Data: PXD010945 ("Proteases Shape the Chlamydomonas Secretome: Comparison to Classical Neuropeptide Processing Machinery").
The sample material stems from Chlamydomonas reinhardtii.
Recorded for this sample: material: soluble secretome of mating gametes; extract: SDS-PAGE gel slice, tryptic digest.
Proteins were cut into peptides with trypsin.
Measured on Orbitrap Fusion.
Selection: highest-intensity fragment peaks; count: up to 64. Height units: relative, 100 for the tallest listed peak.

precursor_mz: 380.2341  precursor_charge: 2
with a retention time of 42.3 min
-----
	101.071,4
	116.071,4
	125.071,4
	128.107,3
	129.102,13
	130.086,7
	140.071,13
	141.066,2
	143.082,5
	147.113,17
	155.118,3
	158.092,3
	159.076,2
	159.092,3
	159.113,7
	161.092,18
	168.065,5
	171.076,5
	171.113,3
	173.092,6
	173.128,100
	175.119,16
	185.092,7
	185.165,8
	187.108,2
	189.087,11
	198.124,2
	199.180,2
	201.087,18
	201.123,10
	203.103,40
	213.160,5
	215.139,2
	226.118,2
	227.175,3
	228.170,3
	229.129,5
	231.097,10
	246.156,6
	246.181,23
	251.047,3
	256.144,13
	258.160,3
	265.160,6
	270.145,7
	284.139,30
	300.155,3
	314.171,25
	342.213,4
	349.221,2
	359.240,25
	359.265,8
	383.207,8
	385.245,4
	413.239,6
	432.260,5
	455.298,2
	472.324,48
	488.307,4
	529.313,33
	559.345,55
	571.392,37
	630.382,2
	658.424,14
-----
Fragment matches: 147.11 (y_1) | 246.18 (y_2) | 359.27 (y_3) | 488.31 (y_4) | 559.35 (y_5) | 201.12 (b_2) | 129.10 (y_1-H2O) | 130.09 (y_1-NH3) | 228.17 (y_2-H2O) | 173.13 (a_2) | 300.16 (internal-VAE) | 314.17 (internal-AEL) | 413.24 (internal-VAEL)
Plausible peptides: {"TVAELVK": "near certain, 99%"}
Elemental formula: C34H62N8O11
Error: -0.2 ppm
Cleavages seen: 5 of 6
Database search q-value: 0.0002
Residues the ladder does not order: T1-V2